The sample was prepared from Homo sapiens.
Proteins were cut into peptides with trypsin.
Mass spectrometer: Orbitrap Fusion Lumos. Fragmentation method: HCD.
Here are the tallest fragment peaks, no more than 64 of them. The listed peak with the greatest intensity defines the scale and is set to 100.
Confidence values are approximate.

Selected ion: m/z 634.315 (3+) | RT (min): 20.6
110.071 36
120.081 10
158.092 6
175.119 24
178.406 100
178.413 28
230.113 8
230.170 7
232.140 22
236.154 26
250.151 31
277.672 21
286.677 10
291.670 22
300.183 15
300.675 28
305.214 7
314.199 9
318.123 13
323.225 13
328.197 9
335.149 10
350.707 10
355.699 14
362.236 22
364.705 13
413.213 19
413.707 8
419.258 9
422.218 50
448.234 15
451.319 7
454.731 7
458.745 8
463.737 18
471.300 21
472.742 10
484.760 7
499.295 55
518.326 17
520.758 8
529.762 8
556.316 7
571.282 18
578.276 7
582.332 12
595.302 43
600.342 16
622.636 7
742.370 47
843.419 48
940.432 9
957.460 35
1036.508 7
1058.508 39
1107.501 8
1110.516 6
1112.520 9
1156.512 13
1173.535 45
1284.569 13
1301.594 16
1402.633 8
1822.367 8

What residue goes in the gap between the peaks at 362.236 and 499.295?
A difference of 137.059 is observed; it matches histidine (H), residue mass 137.059.

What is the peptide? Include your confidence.
#1 (tmtpro)-GHTQDTNTFFLC(cam)R (99%)

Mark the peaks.
b2 = 499.295, b5++ = 422.218, b5 = 843.419, y5 = 742.370, y9 = 1173.535, y4 = 595.302, immonium H = 110.071, y7 = 957.460, b2++ = 250.151, b3++ = 300.675, y1 = 175.119, b3-H2O++ = 291.670, b1 = 362.236, a2 = 471.300, b5-H2O++ = 413.213, b6-H2O++ = 463.737, b8-H2O++ = 571.282, y10 = 1301.594, b3 = 600.342, y3 = 448.234, b4-H2O++ = 355.699, y10-NH3 = 1284.569, b4++ = 364.705, y2-NH3 = 318.123, y9-NH3 = 1156.512, b3-H2O = 582.332, immonium F = 120.081, y2 = 335.149, b6++ = 472.742, y7-NH3 = 940.432, b7++ = 529.762, y11 = 1402.633, b5-NH3++ = 413.707, b7-H2O++ = 520.758, internal-TQ = 230.113, y4-NH3 = 578.276, cleaved tag = 305.214, y1-NH3 = 158.092

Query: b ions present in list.
b1, b2, b3, b4, b5, b6 and b7.

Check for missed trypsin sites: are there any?
Count: 0.

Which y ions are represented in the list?
y1, y2, y3, y4, y5, y7, y9, y10 and y11.